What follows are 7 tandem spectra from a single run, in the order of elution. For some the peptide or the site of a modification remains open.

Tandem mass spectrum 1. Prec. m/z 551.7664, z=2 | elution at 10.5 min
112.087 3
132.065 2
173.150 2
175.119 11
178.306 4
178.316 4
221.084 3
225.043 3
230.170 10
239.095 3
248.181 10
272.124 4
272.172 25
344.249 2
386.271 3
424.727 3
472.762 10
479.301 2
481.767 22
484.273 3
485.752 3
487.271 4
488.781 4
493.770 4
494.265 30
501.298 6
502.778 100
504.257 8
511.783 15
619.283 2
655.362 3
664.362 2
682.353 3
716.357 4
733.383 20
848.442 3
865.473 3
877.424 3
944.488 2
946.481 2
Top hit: unidentified

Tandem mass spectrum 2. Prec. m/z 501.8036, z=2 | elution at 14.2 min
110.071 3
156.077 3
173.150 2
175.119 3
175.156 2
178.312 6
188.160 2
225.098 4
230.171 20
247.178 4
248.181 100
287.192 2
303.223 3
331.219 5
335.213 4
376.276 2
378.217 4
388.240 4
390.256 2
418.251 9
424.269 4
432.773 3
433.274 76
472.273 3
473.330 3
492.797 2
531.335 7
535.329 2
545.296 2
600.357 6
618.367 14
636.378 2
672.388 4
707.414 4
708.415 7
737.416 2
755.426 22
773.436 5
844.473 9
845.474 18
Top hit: [+229.1629]-GGQLSRR (likely, 75%)
Marked peaks: 175.119 is y1 +R, 331.219 is y2 +R, 418.251 is y3 +S, 531.335 is y4 +L, 287.192 is b1 +[+229.1629]-G, 472.273 is b3 +GQ, 672.388 is b5 +LS, 492.797 is parent-H2O²⁺, 230.171 is intact tag

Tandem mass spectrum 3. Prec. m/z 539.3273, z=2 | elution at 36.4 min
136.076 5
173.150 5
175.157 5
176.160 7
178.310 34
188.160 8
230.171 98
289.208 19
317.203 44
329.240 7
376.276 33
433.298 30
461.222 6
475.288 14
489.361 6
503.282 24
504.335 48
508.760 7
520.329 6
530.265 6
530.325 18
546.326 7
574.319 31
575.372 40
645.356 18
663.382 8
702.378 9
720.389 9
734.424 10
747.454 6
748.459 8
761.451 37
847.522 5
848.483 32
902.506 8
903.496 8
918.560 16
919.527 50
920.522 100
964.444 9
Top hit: [+229.1629]-MAAAAGK[+229.1629] (toss-up, 45%)
Marked peaks: 376.276 is y1 +K[+229.1629], 433.298 is y2 +G, 504.335 is y3 +A, 575.372 is y4 +A, 503.282 is b3 +[+229.1629]-MAA, 574.319 is b4 +A, 645.356 is b5 +A, 702.378 is b6 +G, 475.288 is a3, 546.326 is a4, 530.325 is parent-H2O²⁺, 230.171 is intact tag

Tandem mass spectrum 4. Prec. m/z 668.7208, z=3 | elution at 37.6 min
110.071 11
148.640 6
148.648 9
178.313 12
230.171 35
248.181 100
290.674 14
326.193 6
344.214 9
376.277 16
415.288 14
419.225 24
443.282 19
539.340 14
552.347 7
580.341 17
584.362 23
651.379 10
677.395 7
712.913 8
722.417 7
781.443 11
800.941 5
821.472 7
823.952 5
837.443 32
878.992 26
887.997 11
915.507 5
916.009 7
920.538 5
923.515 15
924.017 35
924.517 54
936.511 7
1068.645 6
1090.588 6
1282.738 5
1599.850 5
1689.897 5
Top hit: [+229.1629]-GGVHQAIM[+15.9949]HLPEIK[+229.1629] (long shot, 30%); else [+229.1629]-GGVHAQIM[+15.9949]HLPEIK[+229.1629] (long shot, 15%)
Two adjacent residues could be the other way round.
Marked peaks, taking the likeliest candidate: 376.277 is y1 +K[+229.1629], 712.913 is y10²⁺, 781.443 is y11²⁺ +H, 344.214 is b2 +[+229.1629]-GG, 443.282 is b3 +V, 580.341 is b4 +H, 290.674 is b4²⁺, 415.288 is a3, 552.347 is a4, 110.071 is Imm-H, 230.171 is intact tag

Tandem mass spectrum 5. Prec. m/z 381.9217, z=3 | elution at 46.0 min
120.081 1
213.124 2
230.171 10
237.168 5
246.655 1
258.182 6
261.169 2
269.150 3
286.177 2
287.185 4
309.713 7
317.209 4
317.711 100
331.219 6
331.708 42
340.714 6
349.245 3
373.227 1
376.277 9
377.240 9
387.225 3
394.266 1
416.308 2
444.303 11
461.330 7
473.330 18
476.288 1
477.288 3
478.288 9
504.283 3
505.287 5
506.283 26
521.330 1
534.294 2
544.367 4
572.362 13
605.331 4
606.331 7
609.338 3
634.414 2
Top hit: [+229.1629]-TLGVAPK[+229.1629] (likely, 65%)
Marked peaks: 376.277 is y1 +K[+229.1629], 473.330 is y2 +P, 237.168 is y2²⁺, 544.367 is y3 +A, 331.219 is b1 +[+229.1629]-T, 444.303 is b2 +L, 416.308 is a2, 230.171 is intact tag

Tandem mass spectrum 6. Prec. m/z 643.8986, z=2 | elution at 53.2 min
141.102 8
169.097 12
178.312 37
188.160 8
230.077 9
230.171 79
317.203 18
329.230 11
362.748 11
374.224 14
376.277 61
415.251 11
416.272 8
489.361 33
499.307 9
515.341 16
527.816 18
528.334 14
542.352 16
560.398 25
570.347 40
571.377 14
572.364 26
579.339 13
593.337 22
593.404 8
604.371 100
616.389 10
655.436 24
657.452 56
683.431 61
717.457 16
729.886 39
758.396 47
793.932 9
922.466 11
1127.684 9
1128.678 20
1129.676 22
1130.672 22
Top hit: [+229.1629]-SGPVIPMK[+229.1629] (likely, 80%)
Marked peaks: 376.277 is y1 +K[+229.1629], 604.371 is y3 +PM, 717.457 is y4 +I, 317.203 is b1 +[+229.1629]-S, 374.224 is b2 +G, 570.347 is b4 +PV, 683.431 is b5 +I, 542.352 is a4, 655.436 is a5, 230.171 is intact tag

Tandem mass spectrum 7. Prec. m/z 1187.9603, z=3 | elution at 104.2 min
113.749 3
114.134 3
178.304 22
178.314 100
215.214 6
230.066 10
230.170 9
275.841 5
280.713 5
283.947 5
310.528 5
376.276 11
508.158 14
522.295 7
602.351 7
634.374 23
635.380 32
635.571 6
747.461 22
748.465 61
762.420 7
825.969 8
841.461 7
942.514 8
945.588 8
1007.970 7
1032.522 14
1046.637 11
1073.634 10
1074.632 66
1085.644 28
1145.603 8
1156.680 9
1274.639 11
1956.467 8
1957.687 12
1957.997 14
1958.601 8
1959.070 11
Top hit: none found

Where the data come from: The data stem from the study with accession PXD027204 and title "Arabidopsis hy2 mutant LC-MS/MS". The sample derives from Arabidopsis thaliana. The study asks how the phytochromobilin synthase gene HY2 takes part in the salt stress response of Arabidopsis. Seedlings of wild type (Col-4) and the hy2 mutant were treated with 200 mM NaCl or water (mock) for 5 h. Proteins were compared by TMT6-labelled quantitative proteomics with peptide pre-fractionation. The sample: strain: Col-4; material: seedlings; genotype: wild type; medium: half-strength Murashige and Skoog, 1% sucrose, agar; fraction: 5. The protease here was trypsin. Measured on Orbitrap Fusion Lumos (HCD).